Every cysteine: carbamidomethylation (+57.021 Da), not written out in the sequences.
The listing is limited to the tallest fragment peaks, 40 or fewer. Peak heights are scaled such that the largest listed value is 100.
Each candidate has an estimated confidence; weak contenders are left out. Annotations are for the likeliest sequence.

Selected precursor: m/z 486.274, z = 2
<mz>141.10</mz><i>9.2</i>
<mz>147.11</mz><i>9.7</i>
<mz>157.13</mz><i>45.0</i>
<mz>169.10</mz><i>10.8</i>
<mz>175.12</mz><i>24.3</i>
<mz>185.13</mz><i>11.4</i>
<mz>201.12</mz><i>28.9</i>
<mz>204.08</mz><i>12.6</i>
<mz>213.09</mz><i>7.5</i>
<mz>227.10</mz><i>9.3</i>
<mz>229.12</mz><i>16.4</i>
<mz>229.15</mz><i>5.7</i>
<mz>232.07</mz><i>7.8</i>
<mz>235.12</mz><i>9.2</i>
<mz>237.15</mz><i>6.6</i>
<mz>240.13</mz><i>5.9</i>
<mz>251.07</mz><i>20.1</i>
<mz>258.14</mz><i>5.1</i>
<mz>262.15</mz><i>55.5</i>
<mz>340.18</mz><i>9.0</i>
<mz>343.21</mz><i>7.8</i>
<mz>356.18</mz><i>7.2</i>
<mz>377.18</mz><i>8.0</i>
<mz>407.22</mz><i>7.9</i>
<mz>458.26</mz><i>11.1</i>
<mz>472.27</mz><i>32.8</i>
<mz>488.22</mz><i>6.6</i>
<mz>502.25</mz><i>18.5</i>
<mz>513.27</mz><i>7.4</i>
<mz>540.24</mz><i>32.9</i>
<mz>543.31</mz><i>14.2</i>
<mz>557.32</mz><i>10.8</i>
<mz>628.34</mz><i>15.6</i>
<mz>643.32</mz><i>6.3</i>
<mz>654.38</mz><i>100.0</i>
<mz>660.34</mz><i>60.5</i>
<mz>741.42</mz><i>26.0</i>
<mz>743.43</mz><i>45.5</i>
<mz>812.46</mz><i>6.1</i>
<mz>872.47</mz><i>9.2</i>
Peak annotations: 147.11 y(1); 472.27 y(4); 543.31 y(5); 743.43 y(7); 872.47 y(8); 229.12 b(2); 229.15 y(2)-NH3; 201.12 a(2)
Best candidate: VESLAPEVK
Probability: 0.99
Runners-up: n/a
Mods: none
Chemical formula: C43H74N10O15
Monoisotopic mass: 970.5335 Da
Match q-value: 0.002
Protein match: Nesprin-1 (SYNE1, Q8NF91)
Position in protein: 2900-2908
Taxon: Homo sapiens
Stretches of unproven order: S3-L4, P6-V8

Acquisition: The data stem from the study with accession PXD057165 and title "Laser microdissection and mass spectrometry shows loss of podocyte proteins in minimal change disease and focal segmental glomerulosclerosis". The sample under study is from Homo sapiens. Observational proteomic study comparing podocyte proteins in laser-microdissected glomeruli from kidney biopsies of adults with minimal change disease and primary focal segmental glomerulosclerosis against membranous nephropathy (proteinuric control) and time-zero kidney transplant biopsies (nonproteinuric control). Each case was processed and analysed separately by label-free LC-MS/MS. Sample details: material: kidney glomeruli (laser-microdissected, FFPE biopsy); clinical group: membranous nephropathy. Digestion protease: trypsin. Acquired on Q Exactive.